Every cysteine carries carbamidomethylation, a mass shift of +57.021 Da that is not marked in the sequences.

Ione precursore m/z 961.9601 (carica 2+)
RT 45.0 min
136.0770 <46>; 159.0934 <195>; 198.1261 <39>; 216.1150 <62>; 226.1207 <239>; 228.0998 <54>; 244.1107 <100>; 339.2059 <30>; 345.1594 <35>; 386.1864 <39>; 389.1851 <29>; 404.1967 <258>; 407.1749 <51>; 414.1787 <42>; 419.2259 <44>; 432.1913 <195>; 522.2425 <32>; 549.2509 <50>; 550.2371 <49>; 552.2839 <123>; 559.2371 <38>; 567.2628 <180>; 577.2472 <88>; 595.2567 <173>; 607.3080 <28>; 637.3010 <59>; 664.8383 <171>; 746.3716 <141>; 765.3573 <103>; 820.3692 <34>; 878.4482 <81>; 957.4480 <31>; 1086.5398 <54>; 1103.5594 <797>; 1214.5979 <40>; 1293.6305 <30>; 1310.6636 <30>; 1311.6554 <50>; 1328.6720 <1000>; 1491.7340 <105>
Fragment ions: 1328.67 y11, 1103.56 y9, 159.09 immonium W, 664.84 y11^2, 746.37 y12^2, 552.28 y9^2, 1491.73 y12, 228.10 b3-H2O, 1086.54 y9-NH3, 1311.66 y11-NH3, 136.08 immonium Y, 414.18 b4-H2O, 1214.60 y10-NH3, 1310.66 y11-H2O, 607.31 y10-H2O^2
Match: STGWYPQPQ[+0.9840]IKWSDTK
ID confidence: weak
Other possibilities: none found

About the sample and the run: Taxonomy: Homo sapiens. Digested with trypsin. Fragmentation: HCD.